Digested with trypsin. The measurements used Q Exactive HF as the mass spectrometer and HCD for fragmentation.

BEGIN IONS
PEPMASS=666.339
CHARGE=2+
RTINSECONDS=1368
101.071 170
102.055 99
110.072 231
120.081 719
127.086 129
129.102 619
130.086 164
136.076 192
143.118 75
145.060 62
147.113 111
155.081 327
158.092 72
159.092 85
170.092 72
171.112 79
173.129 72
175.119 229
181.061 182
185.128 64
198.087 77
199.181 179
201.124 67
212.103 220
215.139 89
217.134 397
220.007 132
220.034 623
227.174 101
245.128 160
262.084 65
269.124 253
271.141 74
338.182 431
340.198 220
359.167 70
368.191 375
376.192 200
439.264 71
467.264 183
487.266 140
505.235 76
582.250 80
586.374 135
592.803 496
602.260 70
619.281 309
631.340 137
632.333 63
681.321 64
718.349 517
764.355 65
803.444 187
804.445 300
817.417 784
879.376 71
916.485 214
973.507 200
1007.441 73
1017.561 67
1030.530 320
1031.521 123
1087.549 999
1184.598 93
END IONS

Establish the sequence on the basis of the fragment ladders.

The precursor at m/z 666.339, charge 2+, has a neutral mass of 1330.663 Da.

Start at 19.018 (water plus a proton) and follow the y series from the C-terminus:
y1 175.119: +156.101 = R
y(n) 376.192: +201.073 = tentatively N + S, order unknown
y(n) 505.235: +129.043 = E
y(n) 619.281: +114.046 = N
y(n) 718.349: +99.068 = V
y(n) 817.417: +99.068 = V
y(n) 916.485: +99.068 = V
y(n) 973.507: +57.022 = G
y(n) 1030.530: +57.023 = G
y(n) 1087.549: +57.019 = G
y(n) 1184.598: +97.049 = P
Last y ion to MH+: 147.07 = F

The b-ion series, read from the N-terminus, with a start of 1.007 (one proton):
b2 245.128: +244.121 = tentatively F + P, or L/I + M, order unknown
b(n) 359.167: +114.039 = a gap consistent with N, or G + G

What the steps support is FPGGGVVVNE<201.073>R; they leave the rest open.

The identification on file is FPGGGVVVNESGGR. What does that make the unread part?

201.073 Da is SGG, whose residues add up to 201.075.
Peptide mass: 1330.663 Da (calculated).

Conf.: 99%
Assignments:
y12 1087.549
y8 817.417
F immonium 120.081
y7 718.349
y13²⁺ 592.803
a2 217.134
internal-PGGGV 368.191
internal-PG 155.081
y11 1030.530
y6 619.281
internal-PGGG 269.124
y1 175.119
internal-PGG 212.103
y9 916.485
y4 376.192
y10 973.507
internal-PGGGVV 467.264
b2 245.128
internal-PG-CO 127.086
E immonium 102.055
y13 1184.598
y5 505.235
internal-GGGV 271.141
y1-NH3 158.092
b4 359.167
y6-NH3 602.260
internal-SG 145.060